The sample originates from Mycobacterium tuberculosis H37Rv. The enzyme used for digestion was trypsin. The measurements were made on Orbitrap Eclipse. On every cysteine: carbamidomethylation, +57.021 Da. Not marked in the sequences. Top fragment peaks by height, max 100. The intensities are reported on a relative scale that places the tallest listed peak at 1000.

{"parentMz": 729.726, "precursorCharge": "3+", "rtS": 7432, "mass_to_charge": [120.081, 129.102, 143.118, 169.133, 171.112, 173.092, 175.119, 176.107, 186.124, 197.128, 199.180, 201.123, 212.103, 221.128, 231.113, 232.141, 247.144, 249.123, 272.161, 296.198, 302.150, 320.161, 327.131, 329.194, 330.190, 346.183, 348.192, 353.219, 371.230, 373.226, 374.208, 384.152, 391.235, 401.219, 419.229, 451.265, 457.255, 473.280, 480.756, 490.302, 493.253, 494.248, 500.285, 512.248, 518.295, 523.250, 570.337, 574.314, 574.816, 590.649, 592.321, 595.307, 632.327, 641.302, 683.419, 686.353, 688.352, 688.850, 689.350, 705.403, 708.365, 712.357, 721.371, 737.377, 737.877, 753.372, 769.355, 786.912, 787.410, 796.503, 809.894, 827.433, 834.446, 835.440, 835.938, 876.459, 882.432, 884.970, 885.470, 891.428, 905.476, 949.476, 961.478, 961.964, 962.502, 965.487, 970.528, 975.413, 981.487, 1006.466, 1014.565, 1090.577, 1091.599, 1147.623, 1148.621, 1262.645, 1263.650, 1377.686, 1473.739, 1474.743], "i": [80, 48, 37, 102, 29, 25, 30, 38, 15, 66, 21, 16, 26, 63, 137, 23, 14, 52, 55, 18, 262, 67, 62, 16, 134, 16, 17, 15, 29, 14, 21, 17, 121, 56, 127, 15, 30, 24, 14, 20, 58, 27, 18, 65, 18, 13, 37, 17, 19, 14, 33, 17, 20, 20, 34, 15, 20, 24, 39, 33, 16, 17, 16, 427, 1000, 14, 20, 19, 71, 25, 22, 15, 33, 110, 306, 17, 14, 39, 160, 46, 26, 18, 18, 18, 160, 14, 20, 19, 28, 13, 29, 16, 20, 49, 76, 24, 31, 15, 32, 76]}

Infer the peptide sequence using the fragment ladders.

For precursor m/z 729.726 and charge 3+: neutral mass 2186.156 Da.

Beginning at water plus a proton (19.018), read the y ions from the C-terminus:
y1 175.119: +156.101 = R
y2 232.141: +57.022 = G
y3 346.183: +114.042 = N
y4 493.253: +147.070 = F
y5 592.321: +99.068 = V
y6 705.403: +113.082 = L/I
y7 834.446: +129.043 = E
y8 905.476: +71.030 = A
y9 962.502: +57.026 = G
y11 1147.623: +185.121 = a mass that would fit G + K
y12 1262.645: +115.022 = D
y14 1473.739: +211.094 = a mass that would fit N + P
Spacing between the final y ion and MH+: 713.42 = an open gap

b fragments, read from the N-terminus, starting with one proton (1.007):
b2 249.123: +248.116 = a mass that would fit F + T
b3 320.161: +71.038 = A
b4 419.229: +99.068 = V
b5 518.295: +99.066 = V

Given the precursor mass, the b ion at 518.295 and the y ion at 1473.739 break bonds that are 196.14 apart: a mass that would fit P + V

Together the steps give [gap 248.116]AVV[gap 196.14][gap 211.094]D[gap 185.121]GAELVFNGR, with each open stretch written as its mass. L stands for leucine or isoleucine, which have the same mass.

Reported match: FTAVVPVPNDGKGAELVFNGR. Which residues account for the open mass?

The gap of 248.116 is FT, calculated 248.116.
The gap of 196.14 is PV, calculated 196.121.
The gap of 211.094 is PN, calculated 211.096.
The gap of 185.121 is GK, calculated 185.116.
Total: 2186.148 Da calculated, 2186.156 Da from the precursor.

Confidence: 0.99
Annotation:
- y14^2, 737.377
- b3-18, 302.150
- y9, 962.502
- b2-18, 231.113
- b4, 419.229
- a4, 391.235
- y16^2, 835.440
- imm F, 120.081
- b3, 320.161
- internal-PNDGK, 512.248
- a2, 221.128
- internal-PND, 327.131
- y4, 493.253
- b4-18, 401.219
- internal-TAV, 272.161
- b2, 249.123
- y11, 1147.623
- y17^2, 884.970
- y13^2 M+1, 689.350
- y5, 592.321
- y7, 834.446
- y6, 705.403
- y14, 1473.739
- y12 M+1, 1263.650
- y1, 175.119
- internal-TAVV, 371.230
- y8, 905.476
- y13^2, 688.850
- y12, 1262.645
- y2, 232.141
- a5, 490.302
- y11^2 M+1, 574.816
- y15^2, 786.912
- internal-VVP, 296.198
- b5, 518.295
- b5-18, 500.285
- y11^2, 574.314
- y17-17^2, 876.459
- internal-PNDG, 384.152
- y3, 346.183
- internal-PVPND, 523.250